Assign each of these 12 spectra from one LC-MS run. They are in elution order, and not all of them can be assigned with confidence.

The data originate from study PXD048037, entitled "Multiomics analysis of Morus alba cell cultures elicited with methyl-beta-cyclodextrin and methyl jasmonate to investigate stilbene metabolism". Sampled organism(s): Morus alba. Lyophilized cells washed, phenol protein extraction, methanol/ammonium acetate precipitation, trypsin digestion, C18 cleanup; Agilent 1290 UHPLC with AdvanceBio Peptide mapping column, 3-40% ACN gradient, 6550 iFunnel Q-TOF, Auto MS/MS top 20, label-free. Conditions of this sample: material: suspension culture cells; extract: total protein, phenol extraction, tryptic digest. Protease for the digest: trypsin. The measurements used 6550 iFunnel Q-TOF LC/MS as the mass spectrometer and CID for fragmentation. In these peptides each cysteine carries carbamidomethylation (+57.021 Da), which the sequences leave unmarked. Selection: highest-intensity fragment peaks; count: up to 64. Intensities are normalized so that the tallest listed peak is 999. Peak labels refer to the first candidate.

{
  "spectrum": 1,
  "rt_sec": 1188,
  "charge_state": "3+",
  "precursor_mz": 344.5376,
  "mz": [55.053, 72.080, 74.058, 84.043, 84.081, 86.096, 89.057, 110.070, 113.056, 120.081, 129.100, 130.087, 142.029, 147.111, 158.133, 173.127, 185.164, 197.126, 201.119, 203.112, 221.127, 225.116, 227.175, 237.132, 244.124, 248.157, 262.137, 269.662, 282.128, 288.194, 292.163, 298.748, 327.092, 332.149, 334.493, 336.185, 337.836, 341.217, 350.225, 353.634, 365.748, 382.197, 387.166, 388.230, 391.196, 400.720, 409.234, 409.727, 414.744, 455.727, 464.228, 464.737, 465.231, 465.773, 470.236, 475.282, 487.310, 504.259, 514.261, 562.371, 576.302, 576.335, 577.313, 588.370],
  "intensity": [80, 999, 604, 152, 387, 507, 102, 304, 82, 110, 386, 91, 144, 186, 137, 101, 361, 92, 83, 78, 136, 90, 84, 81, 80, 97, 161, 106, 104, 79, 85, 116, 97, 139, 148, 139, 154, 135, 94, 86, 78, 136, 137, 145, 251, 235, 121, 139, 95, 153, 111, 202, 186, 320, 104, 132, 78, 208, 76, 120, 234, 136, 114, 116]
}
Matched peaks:
147.111	y1+ +K
470.236	y4+ +HEG
292.163	y5++ +L
237.132	b2+ +HV
562.371	b5+ +VLL
350.225	b6++ +H
414.744	b7++ +E
130.087	y1-NH3+
341.217	b6-H2O++
72.080	immonium V
84.043	immonium E-H2O
84.081	immonium K-NH3
86.096	immonium L/I
110.070	immonium H
Likeliest peptide: HVVLLHEGK [low]

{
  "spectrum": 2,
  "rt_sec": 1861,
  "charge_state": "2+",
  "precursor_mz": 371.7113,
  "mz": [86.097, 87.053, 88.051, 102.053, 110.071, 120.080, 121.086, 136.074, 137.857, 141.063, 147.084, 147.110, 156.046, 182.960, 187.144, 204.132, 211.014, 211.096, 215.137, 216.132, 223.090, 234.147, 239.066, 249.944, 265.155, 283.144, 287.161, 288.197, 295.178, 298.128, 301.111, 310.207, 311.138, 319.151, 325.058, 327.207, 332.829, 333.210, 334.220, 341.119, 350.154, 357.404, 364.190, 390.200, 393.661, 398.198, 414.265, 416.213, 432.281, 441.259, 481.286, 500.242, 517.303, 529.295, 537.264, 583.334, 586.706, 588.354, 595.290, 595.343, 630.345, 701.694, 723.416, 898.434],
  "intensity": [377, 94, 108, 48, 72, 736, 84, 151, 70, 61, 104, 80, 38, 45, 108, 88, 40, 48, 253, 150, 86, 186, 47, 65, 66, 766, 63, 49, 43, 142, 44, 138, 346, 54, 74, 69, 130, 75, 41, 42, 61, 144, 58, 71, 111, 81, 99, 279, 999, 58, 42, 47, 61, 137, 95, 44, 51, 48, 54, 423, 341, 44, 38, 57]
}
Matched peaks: -
Likeliest peptide: no reliable match

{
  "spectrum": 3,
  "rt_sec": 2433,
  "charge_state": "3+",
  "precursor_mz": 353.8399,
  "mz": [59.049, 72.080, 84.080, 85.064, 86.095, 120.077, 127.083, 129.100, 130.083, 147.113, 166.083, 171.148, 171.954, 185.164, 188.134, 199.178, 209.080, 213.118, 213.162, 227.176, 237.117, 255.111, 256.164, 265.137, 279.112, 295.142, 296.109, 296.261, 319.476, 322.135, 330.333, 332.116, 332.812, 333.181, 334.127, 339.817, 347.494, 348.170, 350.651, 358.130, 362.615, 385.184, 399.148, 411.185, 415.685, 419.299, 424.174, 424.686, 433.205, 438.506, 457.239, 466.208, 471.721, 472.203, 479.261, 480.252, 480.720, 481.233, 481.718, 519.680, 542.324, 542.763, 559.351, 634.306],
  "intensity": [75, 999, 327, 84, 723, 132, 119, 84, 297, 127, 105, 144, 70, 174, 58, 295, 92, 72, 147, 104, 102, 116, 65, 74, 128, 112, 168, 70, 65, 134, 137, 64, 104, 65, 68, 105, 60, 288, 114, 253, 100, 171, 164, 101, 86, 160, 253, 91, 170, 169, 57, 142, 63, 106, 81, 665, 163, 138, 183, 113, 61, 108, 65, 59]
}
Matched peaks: -
Likeliest peptide: none found

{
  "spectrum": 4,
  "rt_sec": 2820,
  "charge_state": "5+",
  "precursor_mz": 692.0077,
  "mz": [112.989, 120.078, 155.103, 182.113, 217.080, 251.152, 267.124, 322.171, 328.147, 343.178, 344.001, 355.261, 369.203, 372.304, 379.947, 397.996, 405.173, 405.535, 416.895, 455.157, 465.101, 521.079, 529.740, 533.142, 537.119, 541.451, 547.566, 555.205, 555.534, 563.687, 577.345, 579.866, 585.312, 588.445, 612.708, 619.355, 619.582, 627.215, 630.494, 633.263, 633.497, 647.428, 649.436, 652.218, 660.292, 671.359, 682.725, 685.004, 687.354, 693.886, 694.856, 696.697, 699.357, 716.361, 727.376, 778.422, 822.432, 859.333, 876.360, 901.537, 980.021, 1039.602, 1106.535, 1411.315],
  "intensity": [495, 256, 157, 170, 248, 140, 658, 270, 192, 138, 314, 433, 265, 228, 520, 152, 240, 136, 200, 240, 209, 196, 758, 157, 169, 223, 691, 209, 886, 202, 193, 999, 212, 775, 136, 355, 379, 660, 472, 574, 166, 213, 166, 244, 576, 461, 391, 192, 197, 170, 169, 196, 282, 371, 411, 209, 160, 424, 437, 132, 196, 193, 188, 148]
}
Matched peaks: -
Likeliest peptide: unassigned

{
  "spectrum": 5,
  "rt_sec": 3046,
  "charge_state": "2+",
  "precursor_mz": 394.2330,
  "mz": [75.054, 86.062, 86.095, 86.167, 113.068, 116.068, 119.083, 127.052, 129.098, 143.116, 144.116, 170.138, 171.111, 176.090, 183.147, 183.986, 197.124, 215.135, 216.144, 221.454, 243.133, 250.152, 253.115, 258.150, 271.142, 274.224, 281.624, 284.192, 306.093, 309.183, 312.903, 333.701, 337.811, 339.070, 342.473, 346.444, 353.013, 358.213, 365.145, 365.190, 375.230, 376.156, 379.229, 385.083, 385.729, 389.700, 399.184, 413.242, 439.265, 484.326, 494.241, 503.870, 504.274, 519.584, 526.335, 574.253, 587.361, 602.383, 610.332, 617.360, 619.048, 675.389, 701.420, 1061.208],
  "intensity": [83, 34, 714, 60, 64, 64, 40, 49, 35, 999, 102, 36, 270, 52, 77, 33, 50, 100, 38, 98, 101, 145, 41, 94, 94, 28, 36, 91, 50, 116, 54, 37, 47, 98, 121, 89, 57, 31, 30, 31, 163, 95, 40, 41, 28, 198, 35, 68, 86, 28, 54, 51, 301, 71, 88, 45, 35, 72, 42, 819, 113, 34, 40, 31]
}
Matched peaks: -
Likeliest peptide: unassigned

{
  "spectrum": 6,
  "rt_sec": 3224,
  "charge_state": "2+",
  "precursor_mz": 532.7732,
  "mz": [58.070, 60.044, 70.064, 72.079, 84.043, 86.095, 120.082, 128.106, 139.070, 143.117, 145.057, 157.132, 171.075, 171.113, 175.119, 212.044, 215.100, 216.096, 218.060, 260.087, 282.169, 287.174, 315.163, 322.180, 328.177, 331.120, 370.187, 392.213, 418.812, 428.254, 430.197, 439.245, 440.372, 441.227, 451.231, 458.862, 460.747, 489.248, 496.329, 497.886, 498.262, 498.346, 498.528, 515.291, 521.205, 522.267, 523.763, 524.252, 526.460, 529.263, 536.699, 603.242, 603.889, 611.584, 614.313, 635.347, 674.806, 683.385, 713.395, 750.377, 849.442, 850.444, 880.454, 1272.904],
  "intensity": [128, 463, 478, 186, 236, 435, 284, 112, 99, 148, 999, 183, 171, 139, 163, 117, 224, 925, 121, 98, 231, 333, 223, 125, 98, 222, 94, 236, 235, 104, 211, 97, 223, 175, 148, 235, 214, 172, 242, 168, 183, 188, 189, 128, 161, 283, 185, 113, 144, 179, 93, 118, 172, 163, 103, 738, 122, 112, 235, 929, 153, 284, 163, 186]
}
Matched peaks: -
Likeliest peptide: no peptide assigned

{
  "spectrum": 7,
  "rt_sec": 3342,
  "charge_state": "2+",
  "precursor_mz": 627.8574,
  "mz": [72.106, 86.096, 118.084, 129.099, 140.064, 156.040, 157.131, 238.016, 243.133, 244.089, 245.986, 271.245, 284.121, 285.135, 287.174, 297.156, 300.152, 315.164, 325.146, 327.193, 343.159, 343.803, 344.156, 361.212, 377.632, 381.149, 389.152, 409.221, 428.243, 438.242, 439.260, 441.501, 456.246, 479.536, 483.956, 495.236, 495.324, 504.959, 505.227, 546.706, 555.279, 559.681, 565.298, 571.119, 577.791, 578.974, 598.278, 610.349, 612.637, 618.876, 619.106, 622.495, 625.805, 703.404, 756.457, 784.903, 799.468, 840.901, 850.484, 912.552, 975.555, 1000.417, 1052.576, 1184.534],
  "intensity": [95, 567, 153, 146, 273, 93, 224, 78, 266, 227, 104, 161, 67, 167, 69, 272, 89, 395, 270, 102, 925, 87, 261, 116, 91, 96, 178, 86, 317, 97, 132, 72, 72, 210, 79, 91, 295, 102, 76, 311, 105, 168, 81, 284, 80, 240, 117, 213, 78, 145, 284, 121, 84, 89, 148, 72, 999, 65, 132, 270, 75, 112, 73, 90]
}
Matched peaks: -
Likeliest peptide: none found

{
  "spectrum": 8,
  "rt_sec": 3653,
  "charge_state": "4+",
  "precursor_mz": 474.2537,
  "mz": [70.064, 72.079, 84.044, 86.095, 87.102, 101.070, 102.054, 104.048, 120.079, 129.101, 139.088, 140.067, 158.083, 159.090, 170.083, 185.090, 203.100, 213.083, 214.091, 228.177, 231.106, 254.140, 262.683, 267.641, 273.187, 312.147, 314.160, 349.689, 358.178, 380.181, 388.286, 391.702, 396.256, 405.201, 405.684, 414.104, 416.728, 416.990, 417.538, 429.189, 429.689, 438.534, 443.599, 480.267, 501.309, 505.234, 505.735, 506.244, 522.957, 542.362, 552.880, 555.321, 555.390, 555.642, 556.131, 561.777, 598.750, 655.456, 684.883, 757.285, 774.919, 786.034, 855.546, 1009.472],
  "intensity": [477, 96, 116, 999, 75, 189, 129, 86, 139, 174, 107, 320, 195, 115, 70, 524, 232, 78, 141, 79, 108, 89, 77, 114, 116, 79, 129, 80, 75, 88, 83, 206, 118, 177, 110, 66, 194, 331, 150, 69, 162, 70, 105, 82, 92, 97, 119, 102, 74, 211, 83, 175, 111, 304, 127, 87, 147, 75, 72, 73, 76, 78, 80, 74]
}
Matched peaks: -
Likeliest peptide: unassigned

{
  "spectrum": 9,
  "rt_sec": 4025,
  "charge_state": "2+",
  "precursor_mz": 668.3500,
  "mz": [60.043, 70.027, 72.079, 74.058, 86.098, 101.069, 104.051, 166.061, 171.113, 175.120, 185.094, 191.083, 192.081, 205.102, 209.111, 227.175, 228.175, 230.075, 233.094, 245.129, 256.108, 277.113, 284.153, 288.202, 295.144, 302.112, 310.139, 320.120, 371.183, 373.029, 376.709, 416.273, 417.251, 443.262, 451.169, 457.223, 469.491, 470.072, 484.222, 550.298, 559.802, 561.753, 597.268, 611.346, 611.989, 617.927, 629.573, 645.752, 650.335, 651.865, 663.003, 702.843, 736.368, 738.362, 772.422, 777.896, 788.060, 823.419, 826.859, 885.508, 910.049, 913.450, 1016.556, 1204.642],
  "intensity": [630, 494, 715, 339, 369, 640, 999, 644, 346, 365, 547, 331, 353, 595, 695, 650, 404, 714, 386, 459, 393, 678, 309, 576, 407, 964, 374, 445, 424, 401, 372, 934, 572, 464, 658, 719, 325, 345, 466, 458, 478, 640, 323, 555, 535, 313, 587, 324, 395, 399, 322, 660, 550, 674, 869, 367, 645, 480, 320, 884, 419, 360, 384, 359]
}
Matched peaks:
175.120	y1+ +R
288.202	y2+ +I
772.422	y6+
885.508	y7+ +I
443.262	y7++
1016.556	y8+ +M
1204.642	y10+ +ST
451.169	b4+
550.298	y9-H2O++
302.112	b3-H2O+
191.083	a2+
60.043	immonium S
86.098	immonium L/I
104.051	immonium M
Likeliest peptide: MSTMIDQLQIR [low]

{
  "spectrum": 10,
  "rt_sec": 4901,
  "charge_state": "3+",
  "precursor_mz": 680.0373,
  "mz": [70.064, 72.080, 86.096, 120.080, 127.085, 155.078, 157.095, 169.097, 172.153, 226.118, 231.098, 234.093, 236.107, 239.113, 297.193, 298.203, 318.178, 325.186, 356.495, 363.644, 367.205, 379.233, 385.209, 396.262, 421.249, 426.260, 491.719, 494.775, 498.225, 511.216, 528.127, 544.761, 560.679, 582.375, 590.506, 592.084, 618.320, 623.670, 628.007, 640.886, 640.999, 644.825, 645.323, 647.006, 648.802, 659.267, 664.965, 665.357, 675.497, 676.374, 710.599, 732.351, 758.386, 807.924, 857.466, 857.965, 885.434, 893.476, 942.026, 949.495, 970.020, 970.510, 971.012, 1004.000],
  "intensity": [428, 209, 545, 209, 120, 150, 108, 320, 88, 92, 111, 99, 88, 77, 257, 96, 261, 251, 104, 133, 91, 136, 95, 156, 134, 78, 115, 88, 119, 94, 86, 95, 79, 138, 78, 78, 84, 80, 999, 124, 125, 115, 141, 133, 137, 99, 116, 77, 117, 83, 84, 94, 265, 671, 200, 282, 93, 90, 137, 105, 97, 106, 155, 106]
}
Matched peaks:
318.178	y4+
544.761	y11++
644.825	y13++ +SI
758.386	y15++ +NI
807.924	y16++ +V
857.466	y17++ +V
628.007	y19+++ +PA
970.020	y20++ +G
647.006	y20+++
157.095	b2+ +VG
325.186	b4+ +PA
618.320	y7-NH3+
297.193	a4+
226.118	int. GPA
70.064	immonium P
72.080	immonium V
86.096	immonium L/I
120.080	immonium F
645.323	y13++ isotope
857.965	y17++ isotope
Likeliest peptide: VGPAVVNISIHQGMFGIGGGK [fairly high]
Calculated monoisotopic mass: 2037.0830 Da; Precursor mass error: +3.5 ppm; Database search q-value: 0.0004; Order not fixed by the main ion series: P3-A4, N7-I8, S9-I10, H11-I17, G18-K21

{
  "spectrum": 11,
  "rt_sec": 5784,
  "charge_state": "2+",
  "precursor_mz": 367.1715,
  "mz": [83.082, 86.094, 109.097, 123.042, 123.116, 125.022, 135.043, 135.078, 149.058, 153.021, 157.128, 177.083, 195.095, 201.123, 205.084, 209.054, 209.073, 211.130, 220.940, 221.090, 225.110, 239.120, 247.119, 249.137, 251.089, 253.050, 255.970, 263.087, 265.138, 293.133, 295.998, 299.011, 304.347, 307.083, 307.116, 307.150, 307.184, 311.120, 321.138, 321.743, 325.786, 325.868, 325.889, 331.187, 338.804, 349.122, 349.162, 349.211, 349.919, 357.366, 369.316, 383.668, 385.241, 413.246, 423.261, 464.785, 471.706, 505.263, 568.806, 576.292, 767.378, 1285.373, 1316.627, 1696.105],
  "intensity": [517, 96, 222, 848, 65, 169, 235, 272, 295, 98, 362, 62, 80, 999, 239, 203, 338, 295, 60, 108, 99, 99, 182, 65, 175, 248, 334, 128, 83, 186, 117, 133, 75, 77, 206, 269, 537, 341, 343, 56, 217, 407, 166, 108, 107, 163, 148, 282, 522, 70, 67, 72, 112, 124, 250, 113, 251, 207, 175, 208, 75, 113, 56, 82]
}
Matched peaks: -
Likeliest peptide: unassigned

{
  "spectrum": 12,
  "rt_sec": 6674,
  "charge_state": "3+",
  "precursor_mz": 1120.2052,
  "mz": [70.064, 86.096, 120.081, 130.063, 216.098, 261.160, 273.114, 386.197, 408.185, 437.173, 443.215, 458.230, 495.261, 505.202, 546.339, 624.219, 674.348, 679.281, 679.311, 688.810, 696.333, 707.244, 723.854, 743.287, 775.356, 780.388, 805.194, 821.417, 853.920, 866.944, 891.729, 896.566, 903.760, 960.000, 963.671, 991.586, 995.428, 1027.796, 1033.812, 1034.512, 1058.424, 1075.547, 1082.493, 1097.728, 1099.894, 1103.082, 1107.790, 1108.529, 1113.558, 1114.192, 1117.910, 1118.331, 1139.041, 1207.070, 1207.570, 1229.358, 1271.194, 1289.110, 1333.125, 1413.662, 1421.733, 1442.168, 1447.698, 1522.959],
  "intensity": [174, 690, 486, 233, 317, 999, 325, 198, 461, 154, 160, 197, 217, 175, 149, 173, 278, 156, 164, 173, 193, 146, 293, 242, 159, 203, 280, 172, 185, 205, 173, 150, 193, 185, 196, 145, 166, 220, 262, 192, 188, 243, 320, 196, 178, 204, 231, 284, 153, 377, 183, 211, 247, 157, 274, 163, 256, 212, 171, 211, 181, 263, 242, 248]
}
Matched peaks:
674.348	y6+
821.417	y7+ +F
723.854	y12++
780.388	y13++ +L
853.920	y14++ +F
960.000	y16++ +VI
1207.070	y20++
1413.662	y23++ +YSY
261.160	b2+ +LF
696.333	b6+
1442.168	b24++
458.230	y4-H2O+
679.311	b6-NH3+
1114.192	precursor-H2O+++
443.215	int. DDVI
70.064	immonium P
86.096	immonium L/I
120.081	immonium F
1207.570	y20++ isotope
Likeliest peptide: LFSQGYSYTYDDVIFLPHYIDFPTDSVR [fairly high]
Calculated monoisotopic mass: 3357.5870 Da; Precursor mass error: +2.0 ppm; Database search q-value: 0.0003; Order not fixed by the main ion series: L1-F2, S3-G5, S7-Y8, T9-D12, V13-I14, P17-D21, P23-T24, D25-R28